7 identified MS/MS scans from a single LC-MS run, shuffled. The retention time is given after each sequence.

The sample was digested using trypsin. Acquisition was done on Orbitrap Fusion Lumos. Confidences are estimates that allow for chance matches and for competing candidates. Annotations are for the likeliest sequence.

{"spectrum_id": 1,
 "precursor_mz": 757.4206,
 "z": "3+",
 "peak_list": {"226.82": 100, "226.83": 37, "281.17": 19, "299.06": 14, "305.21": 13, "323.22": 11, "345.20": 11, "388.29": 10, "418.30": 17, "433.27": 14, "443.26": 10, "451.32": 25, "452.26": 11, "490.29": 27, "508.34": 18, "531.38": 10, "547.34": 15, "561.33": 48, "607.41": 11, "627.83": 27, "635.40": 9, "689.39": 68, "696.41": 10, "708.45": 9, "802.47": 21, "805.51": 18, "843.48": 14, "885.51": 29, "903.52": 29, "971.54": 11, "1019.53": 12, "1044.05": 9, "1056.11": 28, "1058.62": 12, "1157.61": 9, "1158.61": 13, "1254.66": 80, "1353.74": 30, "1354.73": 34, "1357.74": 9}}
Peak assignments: y6 (696.41), y7 (843.48), y8 (971.54), y10 (1157.61), y11 (1254.66), y11 2+ (627.83), b1 (433.27), b2 (490.29), b3 (561.33), b4 (689.39), b5 (802.47), b6 (903.52), b6-H2O (885.51), intact tag (305.21), y10 M+1 (1158.61)
Best match: (tmtpro)-QGAQLTLPGEQFLTHAVR - very strong, 99%
tR = 81.0 min

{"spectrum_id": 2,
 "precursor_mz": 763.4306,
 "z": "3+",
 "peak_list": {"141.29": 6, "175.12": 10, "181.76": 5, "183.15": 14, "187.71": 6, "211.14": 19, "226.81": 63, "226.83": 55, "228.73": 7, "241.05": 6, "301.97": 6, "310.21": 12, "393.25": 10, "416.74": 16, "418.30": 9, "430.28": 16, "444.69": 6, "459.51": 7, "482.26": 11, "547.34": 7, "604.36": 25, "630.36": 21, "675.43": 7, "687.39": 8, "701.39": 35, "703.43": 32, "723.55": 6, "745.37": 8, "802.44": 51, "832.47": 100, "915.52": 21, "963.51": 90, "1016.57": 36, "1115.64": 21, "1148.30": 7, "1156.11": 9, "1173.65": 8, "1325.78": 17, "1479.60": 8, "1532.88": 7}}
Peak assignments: y1 (175.12), y4 (430.28), y6 (630.36), y7 (701.39), y8 (802.44), y9 (915.52), y10 (1016.57), y11 (1115.64), y13 (1325.78), b1 (418.30), b2 (547.34), b3 (604.36), b4 (703.43), b5 (832.47), b6 (963.51), b8 (1173.65), a4 (675.43), PL-CO internal (183.15), PL internal (211.14), PLV internal (310.21)
Best match: (tmtpro)-LEGVEMPLVTLTAAEALAR - very strong, 99%
tR = 94.3 min

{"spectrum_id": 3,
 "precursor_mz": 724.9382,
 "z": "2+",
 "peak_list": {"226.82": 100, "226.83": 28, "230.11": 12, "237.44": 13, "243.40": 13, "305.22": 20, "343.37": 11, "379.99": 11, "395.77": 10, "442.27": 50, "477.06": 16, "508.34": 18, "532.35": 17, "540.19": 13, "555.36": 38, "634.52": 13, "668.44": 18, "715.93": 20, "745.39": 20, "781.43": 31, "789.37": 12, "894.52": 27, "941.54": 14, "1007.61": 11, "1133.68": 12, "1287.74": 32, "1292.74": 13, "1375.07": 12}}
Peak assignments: y2 (508.34), y5 (781.43), y6 (894.52), y7 (1007.61), b1 (442.27), b2 (555.36), b3 (668.44), b6 (941.54), precursor-H2O 2+ (715.93), intact tag (305.22)
Best match: (tmtpro)-HILGTDGK(tmtpro) - very strong, 98%
tR = 46.9 min

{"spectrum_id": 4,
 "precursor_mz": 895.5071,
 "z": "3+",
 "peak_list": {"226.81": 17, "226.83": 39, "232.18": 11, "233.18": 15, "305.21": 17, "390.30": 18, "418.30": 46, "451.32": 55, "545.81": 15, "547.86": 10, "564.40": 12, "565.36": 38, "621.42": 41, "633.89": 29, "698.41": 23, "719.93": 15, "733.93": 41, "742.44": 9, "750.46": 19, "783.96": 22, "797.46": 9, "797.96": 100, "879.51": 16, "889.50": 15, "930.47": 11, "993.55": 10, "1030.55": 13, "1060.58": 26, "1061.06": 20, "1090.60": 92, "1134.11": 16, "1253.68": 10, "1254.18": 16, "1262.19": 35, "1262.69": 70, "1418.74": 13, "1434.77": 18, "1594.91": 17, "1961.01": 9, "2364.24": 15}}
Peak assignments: y1 (451.32), y2 (564.40), y3 (621.42), y4 (750.46), y5 (879.51), y6 (993.55), y7 (1090.60), y7 2+ (545.81), y10 (1418.74), y14 2+ (1060.58), y15 2+ (1134.11), b1 (418.30), b2 (565.36), b4 2+ (547.86), b6 2+ (633.89), b7 2+ (698.41), b8 2+ (733.93), b9 (1594.91), b9 2+ (797.96), b14 2+ (1061.06), a1 (390.30), precursor-H2O 3+ (889.50), intact tag (305.21)
Best match: (tmtpro)-IFPK(tmtpro)GDEAQPNEEGLK(tmtpro) - very strong, 99%
tR = 65.8 min

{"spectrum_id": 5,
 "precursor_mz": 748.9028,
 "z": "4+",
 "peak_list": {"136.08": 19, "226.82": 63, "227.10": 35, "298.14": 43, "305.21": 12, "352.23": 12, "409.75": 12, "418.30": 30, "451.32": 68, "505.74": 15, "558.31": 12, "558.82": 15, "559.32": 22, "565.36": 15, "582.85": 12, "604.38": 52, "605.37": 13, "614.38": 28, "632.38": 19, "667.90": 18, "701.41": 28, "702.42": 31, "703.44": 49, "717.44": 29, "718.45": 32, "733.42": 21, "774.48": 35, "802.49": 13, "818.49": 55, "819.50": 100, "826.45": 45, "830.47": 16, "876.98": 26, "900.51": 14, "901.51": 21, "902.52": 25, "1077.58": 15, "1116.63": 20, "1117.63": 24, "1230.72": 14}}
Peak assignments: y7 2+ (582.85), y8 2+ (632.38), y9 2+ (667.90), y10 2+ (733.42), y12 2+ (826.45), y13 2+ (876.98), b1 (418.30), b2 (604.38), b3 (703.44), b4 (774.48), b7 (1077.58), imm(Y) (136.08), intact tag (305.21)
Best match: (tmtpro)-LWVASTDYTGEMAVSDEILK(tmtpro)R - very strong, 99%
Looks chimeric with: (tmtpro)-ELGITPEALIAQSYK(tmtpro), 3+, precursor 747.77. Ions: y1 (451.32), y2 (614.38), y3 (701.41), b4 (717.44), b5 (818.49), y5 (900.51)
tR = 85.6 min

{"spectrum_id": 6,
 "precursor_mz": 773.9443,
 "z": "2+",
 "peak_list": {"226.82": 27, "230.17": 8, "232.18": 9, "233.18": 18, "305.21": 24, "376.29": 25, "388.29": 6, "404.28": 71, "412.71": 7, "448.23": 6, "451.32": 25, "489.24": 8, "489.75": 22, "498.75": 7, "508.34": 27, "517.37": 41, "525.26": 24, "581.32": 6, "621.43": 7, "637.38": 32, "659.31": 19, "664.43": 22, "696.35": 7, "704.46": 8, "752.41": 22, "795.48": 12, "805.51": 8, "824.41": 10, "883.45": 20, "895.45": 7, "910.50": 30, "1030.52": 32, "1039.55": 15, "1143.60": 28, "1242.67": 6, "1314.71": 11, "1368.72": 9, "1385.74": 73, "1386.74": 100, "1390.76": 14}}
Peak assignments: y1 (451.32), y2 (508.34), y3 (637.38), y4 (752.41), y5 (883.45), y6 (1030.52), y7 (1143.60), b1 (404.28), b2 (517.37), b3 (664.43), b4 (795.48), b5 (910.50), b6 (1039.55), a1 (376.29), intact tag (305.21)
Best match: (tmtpro)-VIFMDEGK(tmtpro) - very strong, 99%
tR = 73.9 min

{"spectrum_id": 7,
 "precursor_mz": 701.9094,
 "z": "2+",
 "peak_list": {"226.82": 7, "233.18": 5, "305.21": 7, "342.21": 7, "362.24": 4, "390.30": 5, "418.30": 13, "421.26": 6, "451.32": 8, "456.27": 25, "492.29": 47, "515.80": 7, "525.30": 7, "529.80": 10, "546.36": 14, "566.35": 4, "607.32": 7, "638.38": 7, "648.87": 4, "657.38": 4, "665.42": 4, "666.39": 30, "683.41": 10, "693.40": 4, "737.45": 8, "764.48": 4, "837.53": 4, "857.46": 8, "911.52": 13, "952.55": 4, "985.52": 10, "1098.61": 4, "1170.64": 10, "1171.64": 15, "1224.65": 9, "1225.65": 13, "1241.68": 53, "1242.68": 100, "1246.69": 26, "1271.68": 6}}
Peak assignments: y4 (492.29), y5 (607.32), y7 (857.46), y8 (985.52), b1 (418.30), b2 (546.36), b3 (683.41), b5 (911.52), b5 2+ (456.27), b6 2+ (529.80), b8 2+ (657.38), b3-NH3 (666.39), b8-NH3 2+ (648.87), a1 (390.30), precursor-NH3 2+ (693.40), intact tag (305.21)
Best match: (tmtpro)-LQHIDFVRA - very strong, 99%
Looks chimeric with: (tmtpro)-GYIVVDK(tmtpro), 2+, precursor 701.43. Ions: y1 (451.32), b2 (525.30), y2 (566.35), b3 (638.38), y3 (665.42), b4 (737.45), y4 (764.48)
tR = 62.0 min